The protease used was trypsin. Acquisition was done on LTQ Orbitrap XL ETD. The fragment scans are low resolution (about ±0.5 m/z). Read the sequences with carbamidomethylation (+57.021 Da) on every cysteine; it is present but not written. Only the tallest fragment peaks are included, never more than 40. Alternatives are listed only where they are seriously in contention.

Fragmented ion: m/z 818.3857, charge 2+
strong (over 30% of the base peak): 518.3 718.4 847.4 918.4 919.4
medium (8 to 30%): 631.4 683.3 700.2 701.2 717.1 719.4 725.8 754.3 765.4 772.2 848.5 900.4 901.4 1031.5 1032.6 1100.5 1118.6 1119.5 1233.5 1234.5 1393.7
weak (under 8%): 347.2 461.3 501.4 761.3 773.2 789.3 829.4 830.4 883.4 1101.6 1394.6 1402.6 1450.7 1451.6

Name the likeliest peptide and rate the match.
NAGCDSLAESLGNLSK, 0.99

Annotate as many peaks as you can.
y3 (347.2), y4 (461.3), y5 (518.3), y6 (631.4), y7 (718.4), y8 (847.4), y9 (918.4), y10 (1031.5), y11 (1118.6), y12 (1233.5), y13 (1393.7), y14 (1450.7), y14(2+) (725.8), b8 (789.3), b14 (1402.6), y5-17 (501.4), y8-18 (829.4), y9-18 (900.4), y9-17 (901.4), b7-18 (700.2), b7-17 (701.2), b8-17 (772.2), y11-18 or b11-18 (1100.5), y7 iso1 (719.4), b8-17 iso1 (773.2), y8 iso1 (848.5), y9 iso1 (919.4), y10 iso1 (1032.6), y11 iso1 (1119.5), y12 iso1 (1234.5), y13 iso1 (1394.6), y14 iso1 (1451.6)

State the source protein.
Gim5A protein (TCDM_00118, V5BTC6), residues 35 to 50.

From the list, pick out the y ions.
y3, y4, y5, y6, y7, y8, y9, y10, y11, y12, y13 and y14.

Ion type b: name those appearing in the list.
b8 and b14.